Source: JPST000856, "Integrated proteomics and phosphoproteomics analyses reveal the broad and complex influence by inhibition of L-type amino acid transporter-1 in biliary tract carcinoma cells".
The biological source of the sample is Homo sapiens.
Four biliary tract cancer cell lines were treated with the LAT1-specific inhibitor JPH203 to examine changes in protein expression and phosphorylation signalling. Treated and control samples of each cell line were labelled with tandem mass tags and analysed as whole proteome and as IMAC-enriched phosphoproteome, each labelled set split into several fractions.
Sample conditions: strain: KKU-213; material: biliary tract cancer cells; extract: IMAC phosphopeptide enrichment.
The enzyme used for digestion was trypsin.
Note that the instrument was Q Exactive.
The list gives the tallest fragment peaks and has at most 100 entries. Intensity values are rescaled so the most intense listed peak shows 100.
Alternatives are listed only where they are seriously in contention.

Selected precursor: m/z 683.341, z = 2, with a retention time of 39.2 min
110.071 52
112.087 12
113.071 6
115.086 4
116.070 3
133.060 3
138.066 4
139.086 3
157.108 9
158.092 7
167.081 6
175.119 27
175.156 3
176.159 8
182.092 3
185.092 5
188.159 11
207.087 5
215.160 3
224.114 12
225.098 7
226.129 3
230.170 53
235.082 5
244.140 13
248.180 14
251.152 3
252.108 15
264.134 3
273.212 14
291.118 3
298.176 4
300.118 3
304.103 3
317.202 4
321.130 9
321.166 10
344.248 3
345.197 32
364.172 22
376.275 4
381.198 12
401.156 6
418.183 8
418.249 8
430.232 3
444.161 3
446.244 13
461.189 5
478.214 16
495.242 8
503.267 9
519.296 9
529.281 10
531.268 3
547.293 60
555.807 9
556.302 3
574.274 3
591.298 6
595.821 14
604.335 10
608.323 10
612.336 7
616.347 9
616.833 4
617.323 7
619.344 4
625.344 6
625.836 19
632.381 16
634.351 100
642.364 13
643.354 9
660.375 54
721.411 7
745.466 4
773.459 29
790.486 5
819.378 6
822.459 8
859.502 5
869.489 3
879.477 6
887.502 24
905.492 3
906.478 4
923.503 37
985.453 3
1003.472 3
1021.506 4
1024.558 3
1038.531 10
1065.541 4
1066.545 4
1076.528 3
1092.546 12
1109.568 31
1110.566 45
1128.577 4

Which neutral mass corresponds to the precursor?
Applying (m/z − 1.00728) × 2 yields 1364.667 Da.

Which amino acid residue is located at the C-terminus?
R (arginine).

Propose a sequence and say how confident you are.
(+229.16)-DTTIINHS(+79.97)R
Est. probability: 99%

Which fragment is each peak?
y1 175.119
y6 819.378
b1 345.197
b2 446.244
b3 547.293
b4 660.375
b5 773.459
b6 887.502
b7 1024.558
y1-H2O 157.108
y1-NH3 158.092
y2-H3PO4 244.140
y3-H3PO4 381.198
y4-H3PO4 495.242
y5-H3PO4 608.323
y6-H3PO4 721.411
y7-H3PO4 822.459
y8-H3PO4 923.503
y8-H2O 1003.472
b3-H2O 529.281
b4-H2O 642.364
b6-H2O 869.489
a1 317.202
a2 418.249
a3 519.296
a4 632.381
a5 745.466
a6 859.502
prec-H3PO4++ 634.351
int. NH-CO 224.114
int. NH 252.108
imm. H 110.071
imm. R-NH3 112.087
whole tag 230.170

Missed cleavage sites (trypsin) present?
No site was missed.

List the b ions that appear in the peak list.
b1, b2, b3, b4, b5, b6 and b7.

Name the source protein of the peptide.
Angiomotin-like protein 1 (AMOTL1, Q8IY63), residues 713 to 721.

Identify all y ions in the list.
y1 and y6.